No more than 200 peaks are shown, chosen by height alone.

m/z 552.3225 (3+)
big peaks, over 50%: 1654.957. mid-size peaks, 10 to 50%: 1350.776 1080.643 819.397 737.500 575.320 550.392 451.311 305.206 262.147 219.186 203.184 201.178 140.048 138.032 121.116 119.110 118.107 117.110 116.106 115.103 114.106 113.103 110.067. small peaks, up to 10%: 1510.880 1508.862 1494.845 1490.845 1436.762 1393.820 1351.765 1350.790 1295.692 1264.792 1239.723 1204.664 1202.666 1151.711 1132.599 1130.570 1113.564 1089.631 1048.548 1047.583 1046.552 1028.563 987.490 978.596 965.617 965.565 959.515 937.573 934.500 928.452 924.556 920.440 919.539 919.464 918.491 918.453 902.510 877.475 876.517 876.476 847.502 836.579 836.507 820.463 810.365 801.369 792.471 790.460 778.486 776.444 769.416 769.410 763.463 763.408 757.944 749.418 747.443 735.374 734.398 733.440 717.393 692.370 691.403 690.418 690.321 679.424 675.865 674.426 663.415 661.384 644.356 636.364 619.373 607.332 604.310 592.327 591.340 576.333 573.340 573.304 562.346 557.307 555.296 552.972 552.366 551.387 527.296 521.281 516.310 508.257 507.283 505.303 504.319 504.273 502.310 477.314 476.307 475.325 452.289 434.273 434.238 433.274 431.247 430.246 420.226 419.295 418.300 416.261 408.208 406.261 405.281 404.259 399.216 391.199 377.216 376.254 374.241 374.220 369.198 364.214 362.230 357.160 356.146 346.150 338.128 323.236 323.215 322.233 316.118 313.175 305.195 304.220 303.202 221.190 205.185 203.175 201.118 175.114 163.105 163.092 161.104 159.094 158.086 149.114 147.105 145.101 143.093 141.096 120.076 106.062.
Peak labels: 262.15 y2+ +SR, 391.20 y3+ +E, 504.27 y4+ +I, 575.32 y5+ +A, 819.40 y7+ +ED, 918.45 y8+ +V, 737.50 b1+ +[+304.2054]-K[+304.2054], 836.58 b2+ +V, 965.62 b3+ +E, 1080.64 b4+ +D, 1151.71 b5+ +A, 1264.79 b6+ +I, 1393.82 b7+ +E, 557.31 y5-H2O+, 801.37 y7-H2O+, 1654.96 parent+, 113.10 reporter, 114.11 reporter, 115.10 reporter, 116.11 reporter, 117.11 reporter, 118.11 reporter, 119.11 reporter, 121.12 reporter
ID: [+304.2054]-K[+304.2054]VEDAIESR, probability 0.99
Molecular formula: C57[13C]14H123N19[15N]2O23 | Matched intensity: 36% | Bonds covered: 7 of 8 | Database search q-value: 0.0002 | Source protein: Peptidase C14 caspase domain-containing protein (Ahy_B01g056446, A0A445AYU9) | Order taken from the database: S8-R9

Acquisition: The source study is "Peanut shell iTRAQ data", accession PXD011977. The sample was obtained from Arachis hypogaea. The sample: run type: fraction series; material: shell; extract: high-pH reversed-phase peptide fraction; itraq channels: mixed treatment conditions. The digest was prepared with trypsin. Instrument | TripleTOF 5600.